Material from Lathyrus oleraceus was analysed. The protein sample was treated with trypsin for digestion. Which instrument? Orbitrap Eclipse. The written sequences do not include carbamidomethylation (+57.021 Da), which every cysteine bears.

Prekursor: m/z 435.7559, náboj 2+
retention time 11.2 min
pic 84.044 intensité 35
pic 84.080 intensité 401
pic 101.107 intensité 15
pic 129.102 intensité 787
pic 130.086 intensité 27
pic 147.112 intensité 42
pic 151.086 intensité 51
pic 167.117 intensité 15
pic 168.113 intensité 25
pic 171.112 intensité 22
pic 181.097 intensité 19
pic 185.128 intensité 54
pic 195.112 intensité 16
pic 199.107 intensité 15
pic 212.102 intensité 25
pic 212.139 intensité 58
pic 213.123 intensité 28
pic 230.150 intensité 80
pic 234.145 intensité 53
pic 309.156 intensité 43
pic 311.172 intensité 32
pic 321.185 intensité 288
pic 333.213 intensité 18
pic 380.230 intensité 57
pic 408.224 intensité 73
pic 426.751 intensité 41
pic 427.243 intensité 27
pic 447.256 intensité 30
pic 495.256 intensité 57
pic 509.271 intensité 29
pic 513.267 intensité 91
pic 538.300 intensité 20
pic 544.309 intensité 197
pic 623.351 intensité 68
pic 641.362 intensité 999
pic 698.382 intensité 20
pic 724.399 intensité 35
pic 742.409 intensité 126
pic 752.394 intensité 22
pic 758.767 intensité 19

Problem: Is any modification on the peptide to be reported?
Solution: No, none to report.

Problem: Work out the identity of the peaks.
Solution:
147.112,y1 +K
234.145,y2 +S
333.213,y3 +V
447.256,y4 +N
544.309,y5 +P
641.362,y6 +P
321.185,y6²⁺
742.409,y7 +T
230.150,b2 +KT
538.300,b5 +PPN
724.399,b7 +VS
129.102,y1-H2O
130.086,y1-NH3
623.351,y6-H2O
212.139,b2-H2O
213.123,b2-NH3
101.107,a1
426.751,precursor-H2O²⁺
427.243,precursor-NH3²⁺
167.117,int(PP-CO)
171.112,int(TP-CO)
181.097,int(TP-H2O)
195.112,int(PP)
199.107,int(TP)
212.102,int(PN)
309.156,int(PPN)
311.172,int(PNV)
408.224,int(PPNV)
495.256,int(PPNVS)
84.080,Imm-K-NH3

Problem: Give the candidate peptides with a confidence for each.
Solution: KTPPNVSK 99%

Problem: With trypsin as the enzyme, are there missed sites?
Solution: It contains 1, located after K1.

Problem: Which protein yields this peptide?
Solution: Protein TIC 55, chloroplastic (TIC55, O49931, Pisum sativum), residues 213 to 220; number of other genes with the same peptide: 1.

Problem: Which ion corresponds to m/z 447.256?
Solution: Assignment for m/z 447.256: y4, i.e. the last 4 residues (NVSK), charge 1+.

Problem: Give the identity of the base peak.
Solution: The ion y6 accounts for m/z 641.362: the last 6 residues (PPNVSK), charge 1+.